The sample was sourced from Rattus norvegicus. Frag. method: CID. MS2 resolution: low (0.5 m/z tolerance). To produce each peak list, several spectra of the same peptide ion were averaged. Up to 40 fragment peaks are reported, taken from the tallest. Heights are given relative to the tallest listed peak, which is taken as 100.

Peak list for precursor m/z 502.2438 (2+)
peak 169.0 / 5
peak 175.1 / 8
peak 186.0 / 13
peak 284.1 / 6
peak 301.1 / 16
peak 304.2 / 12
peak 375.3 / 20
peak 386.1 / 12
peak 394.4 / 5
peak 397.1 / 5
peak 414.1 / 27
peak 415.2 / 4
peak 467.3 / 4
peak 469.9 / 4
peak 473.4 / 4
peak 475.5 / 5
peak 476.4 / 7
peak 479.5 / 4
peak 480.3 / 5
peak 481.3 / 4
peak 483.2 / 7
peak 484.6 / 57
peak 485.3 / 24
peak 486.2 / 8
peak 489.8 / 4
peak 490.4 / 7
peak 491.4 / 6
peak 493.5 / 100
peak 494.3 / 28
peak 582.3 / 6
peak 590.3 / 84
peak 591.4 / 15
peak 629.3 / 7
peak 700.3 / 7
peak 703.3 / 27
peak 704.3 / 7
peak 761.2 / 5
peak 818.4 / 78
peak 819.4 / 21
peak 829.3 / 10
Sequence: GQDLSQAER [0.99]
PTMs: none
Calculated monoisotopic mass: 1002.4730 Da
Fragment annotation: y1 +R 175.1 | y2 +E 304.2 | y3 +A 375.3 | y5 +SQ 590.3 | y6 +L 703.3 | y7 +D 818.4 | b2 +GQ 186.0 | b3 +D 301.1 | b4 +L 414.1 | b6 +SQ 629.3 | b7 +A 700.3 | b8 +E 829.3 | y4-H2O 485.3 | b2-NH3 169.0 | b3-NH3 284.1 | b4-NH3 397.1 | b5-H2O 483.2 | p-H2O++ 493.5 | b4 13C 415.2 | y5 13C 591.4 | y6 13C 704.3 | y7 13C 819.4